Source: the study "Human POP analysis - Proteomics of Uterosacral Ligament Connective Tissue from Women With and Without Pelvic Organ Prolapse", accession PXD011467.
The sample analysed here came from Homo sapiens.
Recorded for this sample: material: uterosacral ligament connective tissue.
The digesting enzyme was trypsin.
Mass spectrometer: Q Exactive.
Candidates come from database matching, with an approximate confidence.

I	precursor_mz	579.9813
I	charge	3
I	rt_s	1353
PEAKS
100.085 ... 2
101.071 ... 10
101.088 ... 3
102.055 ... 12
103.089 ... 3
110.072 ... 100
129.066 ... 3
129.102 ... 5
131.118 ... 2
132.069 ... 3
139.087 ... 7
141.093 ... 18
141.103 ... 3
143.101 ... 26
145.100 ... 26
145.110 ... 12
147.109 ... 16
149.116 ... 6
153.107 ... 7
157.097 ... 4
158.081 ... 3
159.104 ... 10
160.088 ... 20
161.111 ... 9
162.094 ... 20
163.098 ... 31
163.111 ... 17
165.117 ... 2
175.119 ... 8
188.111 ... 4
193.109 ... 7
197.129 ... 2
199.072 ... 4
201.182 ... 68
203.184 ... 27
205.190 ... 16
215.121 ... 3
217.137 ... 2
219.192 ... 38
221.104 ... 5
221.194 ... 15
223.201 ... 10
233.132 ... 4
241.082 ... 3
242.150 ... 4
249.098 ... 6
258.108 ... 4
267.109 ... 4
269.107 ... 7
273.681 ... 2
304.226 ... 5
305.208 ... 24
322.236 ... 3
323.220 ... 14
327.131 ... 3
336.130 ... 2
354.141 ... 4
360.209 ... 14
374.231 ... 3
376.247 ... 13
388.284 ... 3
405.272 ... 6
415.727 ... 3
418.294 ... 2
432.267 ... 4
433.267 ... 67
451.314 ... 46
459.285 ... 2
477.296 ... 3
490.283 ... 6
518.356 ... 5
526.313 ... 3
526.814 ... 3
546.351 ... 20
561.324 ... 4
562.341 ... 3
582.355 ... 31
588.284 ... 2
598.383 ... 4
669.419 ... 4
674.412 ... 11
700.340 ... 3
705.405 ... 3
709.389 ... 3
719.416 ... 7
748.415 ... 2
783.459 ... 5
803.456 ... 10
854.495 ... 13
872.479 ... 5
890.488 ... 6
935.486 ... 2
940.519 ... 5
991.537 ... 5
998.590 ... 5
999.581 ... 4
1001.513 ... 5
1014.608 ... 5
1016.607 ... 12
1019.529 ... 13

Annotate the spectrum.
y1 451.314
y2 582.355
y3 719.416
y3++ 360.209
y5 935.486
b1 433.267
b2 546.351
b3 674.412
b4 803.456
b5 890.488
b6 1019.529
y4-H2O++ 415.727
y7-NH3++ 588.284
b5-H2O 872.479
b6-H2O 1001.513
a1 405.272
a2 518.356
internal-SEH-H2O 336.130
internal-SEH 354.141
imm Q 101.071
imm E 102.055
imm H 110.072
whole tag 305.208

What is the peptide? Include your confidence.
{"(itraq8)-QIQESEHMK(itraq8)": "99%"}